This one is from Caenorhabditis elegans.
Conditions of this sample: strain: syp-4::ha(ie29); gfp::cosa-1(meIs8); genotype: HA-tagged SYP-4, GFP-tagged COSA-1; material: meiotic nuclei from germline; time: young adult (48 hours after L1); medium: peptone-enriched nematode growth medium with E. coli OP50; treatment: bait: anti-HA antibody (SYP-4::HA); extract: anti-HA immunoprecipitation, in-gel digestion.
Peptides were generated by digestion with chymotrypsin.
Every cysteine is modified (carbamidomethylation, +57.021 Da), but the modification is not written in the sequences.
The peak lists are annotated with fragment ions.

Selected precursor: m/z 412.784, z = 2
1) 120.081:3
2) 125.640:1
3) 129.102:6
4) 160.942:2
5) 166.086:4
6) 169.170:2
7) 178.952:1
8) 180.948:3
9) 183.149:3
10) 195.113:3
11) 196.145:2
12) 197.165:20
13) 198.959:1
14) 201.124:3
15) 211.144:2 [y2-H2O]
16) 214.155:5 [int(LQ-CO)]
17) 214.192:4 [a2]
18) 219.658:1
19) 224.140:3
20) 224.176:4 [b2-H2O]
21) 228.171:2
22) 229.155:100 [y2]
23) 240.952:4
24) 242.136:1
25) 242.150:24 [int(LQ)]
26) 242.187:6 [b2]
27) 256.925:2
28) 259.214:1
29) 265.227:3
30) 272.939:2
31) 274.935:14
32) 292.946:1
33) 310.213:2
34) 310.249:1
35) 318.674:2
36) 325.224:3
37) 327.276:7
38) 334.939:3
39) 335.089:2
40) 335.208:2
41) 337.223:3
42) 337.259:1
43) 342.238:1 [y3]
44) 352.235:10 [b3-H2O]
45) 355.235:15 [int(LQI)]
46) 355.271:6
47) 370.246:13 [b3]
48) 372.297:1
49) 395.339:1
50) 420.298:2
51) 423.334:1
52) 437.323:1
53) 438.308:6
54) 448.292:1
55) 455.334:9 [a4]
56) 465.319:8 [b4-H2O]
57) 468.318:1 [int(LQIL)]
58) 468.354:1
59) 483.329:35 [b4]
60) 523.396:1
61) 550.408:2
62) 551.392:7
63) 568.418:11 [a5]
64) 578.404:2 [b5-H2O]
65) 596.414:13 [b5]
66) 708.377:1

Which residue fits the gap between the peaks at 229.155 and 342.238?
They sit 113.083 apart, and that matches leucine or isoleucine (L/I) (residue mass 113.084).

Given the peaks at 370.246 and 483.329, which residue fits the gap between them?
Gap 113.083: leucine or isoleucine (L/I), residue mass 113.084.

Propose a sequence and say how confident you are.
KLQILPL
Confidence: 0.95

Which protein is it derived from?
F-ATPase gamma subunit (CELE_Y69A2AR.18, Q95XJ0), residues 202 to 208.

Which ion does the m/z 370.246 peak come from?
m/z 370.246 is b3: the first 3 residues (KLQ), charge 1+.